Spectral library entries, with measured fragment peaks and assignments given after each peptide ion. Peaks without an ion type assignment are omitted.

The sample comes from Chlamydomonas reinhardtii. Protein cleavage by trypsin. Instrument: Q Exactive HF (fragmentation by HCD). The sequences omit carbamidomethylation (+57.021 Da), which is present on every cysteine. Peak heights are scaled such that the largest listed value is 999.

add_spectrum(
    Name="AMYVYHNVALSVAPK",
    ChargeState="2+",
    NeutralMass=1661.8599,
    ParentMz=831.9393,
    moz=[244.165,136.076,366.148,129.102,147.113,110.072,203.084,226.155,978.458,1231.596,175.090,1162.569,1035.591,315.202,765.327,465.218,518.309],
    height=[999,628,461,326,310,258,256,250,192,185,177,166,163,150,132,130,120],
    ann=["y(2)","imm(Y)","b(3)","y(1)-H2O","y(1)","imm(H)","b(2)","y(2)-H2O","b(8)","b(11)-H2O","a(2)","b(10)","y(10)","y(3)","b(6)","b(4)","y(10)^2"]
)
Confidence: very strong, 99%